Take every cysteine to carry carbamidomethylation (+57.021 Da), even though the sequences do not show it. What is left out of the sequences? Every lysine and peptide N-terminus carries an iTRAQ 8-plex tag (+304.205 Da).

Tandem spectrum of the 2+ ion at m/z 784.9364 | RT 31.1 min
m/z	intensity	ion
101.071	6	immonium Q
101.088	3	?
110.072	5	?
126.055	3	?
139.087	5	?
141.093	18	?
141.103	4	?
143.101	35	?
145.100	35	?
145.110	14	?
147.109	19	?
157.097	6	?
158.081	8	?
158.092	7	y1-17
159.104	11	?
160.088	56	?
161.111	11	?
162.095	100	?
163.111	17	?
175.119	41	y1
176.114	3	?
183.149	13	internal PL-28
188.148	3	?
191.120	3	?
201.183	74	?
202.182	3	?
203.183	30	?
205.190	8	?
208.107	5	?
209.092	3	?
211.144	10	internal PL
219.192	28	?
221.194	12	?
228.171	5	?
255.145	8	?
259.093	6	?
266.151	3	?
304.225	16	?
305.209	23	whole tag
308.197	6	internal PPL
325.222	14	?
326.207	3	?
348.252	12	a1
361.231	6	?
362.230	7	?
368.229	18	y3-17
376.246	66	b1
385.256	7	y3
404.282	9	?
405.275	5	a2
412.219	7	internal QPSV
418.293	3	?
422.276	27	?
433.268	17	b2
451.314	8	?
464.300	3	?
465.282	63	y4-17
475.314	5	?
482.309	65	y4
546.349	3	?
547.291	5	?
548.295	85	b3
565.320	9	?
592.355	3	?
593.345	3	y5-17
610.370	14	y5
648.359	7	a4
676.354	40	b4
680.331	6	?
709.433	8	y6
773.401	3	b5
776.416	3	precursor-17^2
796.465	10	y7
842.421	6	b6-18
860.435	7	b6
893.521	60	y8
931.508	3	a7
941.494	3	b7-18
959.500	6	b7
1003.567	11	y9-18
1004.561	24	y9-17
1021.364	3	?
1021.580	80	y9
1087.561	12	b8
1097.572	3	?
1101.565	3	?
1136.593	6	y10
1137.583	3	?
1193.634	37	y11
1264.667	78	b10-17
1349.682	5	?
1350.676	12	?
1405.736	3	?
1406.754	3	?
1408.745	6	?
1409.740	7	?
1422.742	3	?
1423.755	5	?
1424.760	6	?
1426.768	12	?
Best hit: AGDQPSVQPPLR 99%
Mods: only the fixed ones; Mass error: -2.7 ppm; Source protein: Filamin-A (FLNA, P21333); Location: 1742-1753; Neutral mass: 1567.858 Da; Specificity: one end was not made by the enzyme; Stretches of unproven order: P10-L11

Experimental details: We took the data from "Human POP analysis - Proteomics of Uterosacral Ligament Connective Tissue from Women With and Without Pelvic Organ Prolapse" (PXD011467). Organism(s): Homo sapiens. Conditions of this sample: material: uterosacral ligament connective tissue. Protease used: trypsin. Mass spectrometer used: Q Exactive.